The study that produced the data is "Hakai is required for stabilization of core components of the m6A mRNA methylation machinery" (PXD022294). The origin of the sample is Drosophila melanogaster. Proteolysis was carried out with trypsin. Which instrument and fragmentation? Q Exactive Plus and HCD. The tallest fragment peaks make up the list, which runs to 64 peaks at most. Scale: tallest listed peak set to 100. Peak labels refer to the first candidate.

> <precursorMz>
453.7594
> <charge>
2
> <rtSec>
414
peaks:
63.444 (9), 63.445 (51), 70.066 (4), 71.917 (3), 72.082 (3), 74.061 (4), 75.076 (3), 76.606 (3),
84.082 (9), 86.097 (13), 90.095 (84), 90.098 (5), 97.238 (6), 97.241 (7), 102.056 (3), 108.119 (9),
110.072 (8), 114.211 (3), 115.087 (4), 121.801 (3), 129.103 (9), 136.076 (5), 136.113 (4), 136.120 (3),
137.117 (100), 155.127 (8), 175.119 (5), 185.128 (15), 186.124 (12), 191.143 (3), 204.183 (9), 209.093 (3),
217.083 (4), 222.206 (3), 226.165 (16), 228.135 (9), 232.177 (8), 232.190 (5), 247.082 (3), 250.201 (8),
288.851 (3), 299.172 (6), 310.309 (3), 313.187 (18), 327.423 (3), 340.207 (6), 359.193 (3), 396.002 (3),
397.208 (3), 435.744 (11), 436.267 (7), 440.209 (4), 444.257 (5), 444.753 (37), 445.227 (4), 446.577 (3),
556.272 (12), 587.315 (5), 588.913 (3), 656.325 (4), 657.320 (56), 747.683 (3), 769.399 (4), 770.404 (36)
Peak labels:
185.128  y1
313.187  y2
556.272  y4
657.320  y5
770.404  y6
250.201  b2
232.190  b2-H2O
222.206  a2
444.753  parent-H2O²⁺
74.061  imm. T
86.097  imm. L/I
102.056  imm. E
Candidate: K[Label:13C(6)15N(2)]LTNEQR[Label:13C(6)15N(4)] - almost certain
Molecular formula: C24[13C]12H65N7[15N]6O13
Calculated mass: 905.5049 Da
Error: -0.8 ppm
Backbone bonds with an ion: 5 of 6
Protein match: Large ribosomal subunit protein uL18 (RpL5, Q9W5R8)
Organism: Drosophila melanogaster
Observed mass: 905.504 Da